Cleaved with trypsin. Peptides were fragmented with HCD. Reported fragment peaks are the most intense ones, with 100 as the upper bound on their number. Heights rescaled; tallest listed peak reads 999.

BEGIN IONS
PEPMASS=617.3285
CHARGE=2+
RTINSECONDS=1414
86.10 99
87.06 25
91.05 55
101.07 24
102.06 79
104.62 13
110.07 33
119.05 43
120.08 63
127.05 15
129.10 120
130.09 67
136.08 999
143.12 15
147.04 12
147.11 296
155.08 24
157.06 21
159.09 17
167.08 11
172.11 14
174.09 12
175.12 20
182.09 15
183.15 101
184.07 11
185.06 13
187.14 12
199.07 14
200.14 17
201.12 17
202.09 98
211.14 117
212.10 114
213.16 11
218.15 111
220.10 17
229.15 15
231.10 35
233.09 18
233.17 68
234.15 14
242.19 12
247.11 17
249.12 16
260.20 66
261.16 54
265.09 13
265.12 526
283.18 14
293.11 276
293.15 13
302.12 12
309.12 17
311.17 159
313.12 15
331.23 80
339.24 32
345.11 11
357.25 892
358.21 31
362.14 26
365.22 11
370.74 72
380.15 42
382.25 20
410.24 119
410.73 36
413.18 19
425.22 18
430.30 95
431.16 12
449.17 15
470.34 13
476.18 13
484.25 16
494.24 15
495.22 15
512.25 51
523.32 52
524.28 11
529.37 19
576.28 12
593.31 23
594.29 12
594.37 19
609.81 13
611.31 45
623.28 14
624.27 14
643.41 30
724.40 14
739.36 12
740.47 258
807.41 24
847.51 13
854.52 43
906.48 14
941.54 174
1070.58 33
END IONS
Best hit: YESNPNVVIAK
Confidence in the match: 0.99
Elemental formula: C55H88N14O18
Calculated monoisotopic mass: 1232.6401 Da
Error: +1.9 ppm
Share of listed intensity explained: 61%
Bond coverage: 10 of 10
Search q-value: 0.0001
Explained peaks: 147.11 y1, 218.15 y2, 331.23 y3, 430.30 y4, 529.37 y5, 643.41 y6, 740.47 y7, 370.74 y7^2+, 854.52 y8, 941.54 y9, 1070.58 y10, 293.11 b2, 380.15 b3, 129.10 y1-H2O, 130.09 y1-NH3, 200.14 y2-H2O, 201.12 y2-NH3, 362.14 b3-H2O, 476.18 b4-H2O, 265.12 a2, 212.10 internal-NP, 213.16 internal-VI, 311.17 internal-PNV, 410.24 internal-PNVV, 413.18 internal-SNPN, 425.22 internal-NPNV, 523.32 internal-PNVVI, 86.10 L/I immonium, 87.06 N immonium, 102.06 E immonium, 136.08 Y immonium